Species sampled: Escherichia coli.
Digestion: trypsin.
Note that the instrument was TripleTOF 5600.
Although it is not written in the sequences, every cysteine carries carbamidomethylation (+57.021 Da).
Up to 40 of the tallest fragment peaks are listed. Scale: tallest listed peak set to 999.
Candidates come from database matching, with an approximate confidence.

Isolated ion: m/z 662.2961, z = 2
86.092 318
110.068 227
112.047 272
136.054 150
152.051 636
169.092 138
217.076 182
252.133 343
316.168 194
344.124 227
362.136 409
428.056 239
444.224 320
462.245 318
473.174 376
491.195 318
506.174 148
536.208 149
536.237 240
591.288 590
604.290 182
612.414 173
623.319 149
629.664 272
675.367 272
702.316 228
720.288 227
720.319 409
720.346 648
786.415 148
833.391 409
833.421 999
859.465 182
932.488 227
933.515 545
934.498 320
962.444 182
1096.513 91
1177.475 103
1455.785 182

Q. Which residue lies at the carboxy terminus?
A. Lysine [K].

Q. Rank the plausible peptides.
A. (pyro)-QYSELEEEWK - firm, 99%

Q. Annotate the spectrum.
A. 591.288 y4, 362.136 b3, 720.319 y5, 833.391 y6, 473.174 b4-H2O, 444.224 y3-H2O, 702.316 y5-H2O, 344.124 b3-H2O, 316.168 y2-NH3, 962.444 y7, 1177.475 b9

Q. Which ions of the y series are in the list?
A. y4, y5, y6 and y7.